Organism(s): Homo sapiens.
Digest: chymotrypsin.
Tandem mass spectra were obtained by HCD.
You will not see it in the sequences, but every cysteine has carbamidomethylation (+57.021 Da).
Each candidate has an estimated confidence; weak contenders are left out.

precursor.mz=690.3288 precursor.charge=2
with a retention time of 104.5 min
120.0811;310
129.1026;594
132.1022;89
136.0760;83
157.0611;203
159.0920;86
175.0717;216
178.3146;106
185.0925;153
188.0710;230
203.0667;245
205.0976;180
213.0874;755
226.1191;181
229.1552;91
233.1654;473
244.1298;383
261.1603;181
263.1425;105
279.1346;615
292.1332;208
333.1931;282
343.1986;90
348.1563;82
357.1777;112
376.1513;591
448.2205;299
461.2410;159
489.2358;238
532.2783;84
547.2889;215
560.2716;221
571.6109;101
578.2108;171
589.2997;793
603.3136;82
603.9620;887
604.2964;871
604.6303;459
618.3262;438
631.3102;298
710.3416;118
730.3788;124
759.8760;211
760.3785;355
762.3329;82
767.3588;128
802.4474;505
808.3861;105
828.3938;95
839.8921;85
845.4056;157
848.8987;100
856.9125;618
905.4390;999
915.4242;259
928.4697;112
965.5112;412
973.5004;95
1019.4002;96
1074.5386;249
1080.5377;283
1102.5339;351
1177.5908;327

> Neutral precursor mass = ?
1378.643 Da = 2 × (m/z − 1.00728).

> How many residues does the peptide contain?
It contains 12 residues.

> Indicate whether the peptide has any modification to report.
The answer is no.

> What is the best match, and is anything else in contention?
SDPDYLAAVDKW [confident]

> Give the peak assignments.
589.2997 (y10^2+); 376.1513 (int PDY); 802.4474 (y7); 618.3262 (y5); 965.5112 (y8); 1177.5908 (y10); 448.2205 (y3); 631.3102 (int PDYLAA); 1080.5377 (y9); 333.1931 (y2); 203.0667 (b2); 489.2358 (int PDYL); 560.2716 (int PDYLA); 175.0717 (a2); 547.2889 (y4); 205.0976 (y1); 578.2108 (b5); 357.1777 (int AAVD); 343.1986 (int VDK); 159.0920 (imm(W)); 136.0760 (imm(Y)); 762.3329 (b7)

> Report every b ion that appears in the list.
b2, b5 and b7.

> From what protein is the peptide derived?
Beta-galactosidase (GLB1, P16278), residues 150 to 161.

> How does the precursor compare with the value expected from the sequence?
The error is +1.8 ppm, given a calculated m/z of 690.3275.

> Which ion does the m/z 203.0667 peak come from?
m/z 203.0667 corresponds to b2, i.e. the first 2 residues (SD), charge 1+.